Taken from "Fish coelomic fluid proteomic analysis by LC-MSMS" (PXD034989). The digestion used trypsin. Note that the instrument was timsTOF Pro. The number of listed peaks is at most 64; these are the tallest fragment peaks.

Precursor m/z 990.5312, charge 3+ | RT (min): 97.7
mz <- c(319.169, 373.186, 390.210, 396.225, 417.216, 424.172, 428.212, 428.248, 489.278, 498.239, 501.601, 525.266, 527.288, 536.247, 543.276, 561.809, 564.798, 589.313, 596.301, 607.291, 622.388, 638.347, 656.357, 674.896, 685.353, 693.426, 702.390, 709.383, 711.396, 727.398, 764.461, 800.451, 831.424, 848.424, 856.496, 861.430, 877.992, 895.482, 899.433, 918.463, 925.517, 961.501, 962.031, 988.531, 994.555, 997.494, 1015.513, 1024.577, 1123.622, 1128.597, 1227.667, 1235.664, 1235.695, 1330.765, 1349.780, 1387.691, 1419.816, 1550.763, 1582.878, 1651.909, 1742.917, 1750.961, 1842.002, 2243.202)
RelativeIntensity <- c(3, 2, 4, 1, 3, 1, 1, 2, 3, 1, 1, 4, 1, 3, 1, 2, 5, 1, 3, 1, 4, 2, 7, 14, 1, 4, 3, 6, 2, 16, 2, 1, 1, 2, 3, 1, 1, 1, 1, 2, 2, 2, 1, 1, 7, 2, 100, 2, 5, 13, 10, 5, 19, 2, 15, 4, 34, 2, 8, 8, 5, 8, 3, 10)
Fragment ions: 319.17 y3 +GSR, 390.21 y4 +A, 489.28 y5 +V, 702.39 y7 +NV, 831.42 y8 +E, 918.46 y9 +S, 1015.51 y10 +P, 1128.60 y11 +L, 564.80 y11(2+), 1227.67 y12 +V, 1387.69 y13 +C[Carbamidomethyl], 1550.76 y14 +Y, 988.53 y18(2+), 2243.20 y21 +PAV, 428.25 b5, 543.28 b6 +D, 656.36 b7 +L, 727.40 b8 +A, 895.48 b10 +PA, 994.56 b11 +V, 1235.70 b13 +QI, 1419.82 b15 +LA, 1582.88 b16 +Y, 1742.92 b17 +C[Carbamidomethyl], 1842.00 b18 +V, 373.19 y4-NH3, 685.35 y7-NH3, 997.49 y10-H2O, 525.27 b6-H2O, 638.35 b7-H2O, 709.38 b8-H2O, 1330.77 b14-H2O, 396.23 int. PAVQ, 622.39 int. PAVQIL
Top hit: LSVGADLAPAVQILAYC[Carbamidomethyl]VLPSENVVAGSR
Confidence: 0.99
Elemental formula: C131H217N35O41S
Calculated monoisotopic mass: 2968.5692 Da
Intensity explained: 75%
Protein match: Alpha-2-macroglobulin (LOC113115116, A0A6P6QYB1)
Neutral mass: 2968.572 Da